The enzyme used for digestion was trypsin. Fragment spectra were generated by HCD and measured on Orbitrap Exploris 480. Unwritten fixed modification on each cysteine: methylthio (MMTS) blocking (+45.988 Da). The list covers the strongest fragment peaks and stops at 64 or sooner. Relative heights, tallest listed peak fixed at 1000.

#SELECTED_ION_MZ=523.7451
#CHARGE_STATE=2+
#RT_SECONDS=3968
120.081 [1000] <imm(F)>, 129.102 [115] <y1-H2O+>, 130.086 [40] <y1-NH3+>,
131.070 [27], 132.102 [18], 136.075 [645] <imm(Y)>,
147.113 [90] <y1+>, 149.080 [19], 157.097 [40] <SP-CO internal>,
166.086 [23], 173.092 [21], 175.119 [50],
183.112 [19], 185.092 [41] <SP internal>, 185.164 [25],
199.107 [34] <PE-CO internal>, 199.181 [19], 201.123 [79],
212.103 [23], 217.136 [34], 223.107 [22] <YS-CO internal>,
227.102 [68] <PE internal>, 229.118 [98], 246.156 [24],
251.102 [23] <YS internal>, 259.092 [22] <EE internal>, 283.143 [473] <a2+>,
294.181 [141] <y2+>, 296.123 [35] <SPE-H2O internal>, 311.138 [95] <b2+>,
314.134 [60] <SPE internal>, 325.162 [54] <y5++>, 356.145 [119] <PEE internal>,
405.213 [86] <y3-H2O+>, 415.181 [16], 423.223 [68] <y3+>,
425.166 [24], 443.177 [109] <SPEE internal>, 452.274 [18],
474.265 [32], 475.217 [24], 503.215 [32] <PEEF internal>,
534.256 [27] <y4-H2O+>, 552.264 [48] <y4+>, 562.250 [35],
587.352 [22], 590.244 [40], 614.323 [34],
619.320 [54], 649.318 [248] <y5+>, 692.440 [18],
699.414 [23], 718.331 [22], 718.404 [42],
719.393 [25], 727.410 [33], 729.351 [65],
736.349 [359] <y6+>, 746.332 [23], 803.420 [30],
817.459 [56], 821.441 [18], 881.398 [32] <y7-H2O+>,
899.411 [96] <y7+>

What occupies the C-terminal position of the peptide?
Lysine (K)

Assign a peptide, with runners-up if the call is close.
FYSPEEFK (0.99)